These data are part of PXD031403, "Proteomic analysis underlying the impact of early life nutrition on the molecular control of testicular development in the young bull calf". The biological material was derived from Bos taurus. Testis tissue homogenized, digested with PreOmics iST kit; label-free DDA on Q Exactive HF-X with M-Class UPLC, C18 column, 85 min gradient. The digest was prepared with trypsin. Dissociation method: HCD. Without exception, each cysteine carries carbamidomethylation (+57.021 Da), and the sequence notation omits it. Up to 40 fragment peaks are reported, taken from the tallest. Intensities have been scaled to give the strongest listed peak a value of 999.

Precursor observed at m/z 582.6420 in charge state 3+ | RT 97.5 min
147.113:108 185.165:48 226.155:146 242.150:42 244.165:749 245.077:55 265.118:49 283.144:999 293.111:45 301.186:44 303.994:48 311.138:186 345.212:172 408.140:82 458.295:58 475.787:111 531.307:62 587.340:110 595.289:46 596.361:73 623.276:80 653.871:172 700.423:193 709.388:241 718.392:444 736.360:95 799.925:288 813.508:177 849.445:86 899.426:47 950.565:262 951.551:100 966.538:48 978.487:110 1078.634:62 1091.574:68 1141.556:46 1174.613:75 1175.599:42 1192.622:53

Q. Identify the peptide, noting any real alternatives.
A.
* FYEDLQHLLEITPK [0.99]

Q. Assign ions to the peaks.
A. y1 = 147.113, y2-H2O = 226.155, internal LQ = 242.150, y2 = 244.165, internal ED = 245.077, internal YE-CO = 265.118, a2 = 283.144, internal YE = 293.111, b2 = 311.138, y3 = 345.212, internal YED = 408.140, y4 = 458.295, y8++ = 475.787, y9-NH3++ = 531.307, y5 = 587.340, y10++ = 596.361, y11++ = 653.871, y6 = 700.423, y12-H2O++ = 709.388, y12++ = 718.392, y13++ = 799.925, y7 = 813.508, y8 = 950.565, y9 = 1078.634, b9-H2O = 1141.556

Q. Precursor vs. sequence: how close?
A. The expected m/z is 582.6418, making the error +0.3 ppm.

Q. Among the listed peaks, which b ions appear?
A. b2.

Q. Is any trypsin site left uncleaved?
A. No site was missed.

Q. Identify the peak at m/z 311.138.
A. The peak at m/z 311.138 belongs to b2, i.e. the first 2 residues (FY), charge 1+.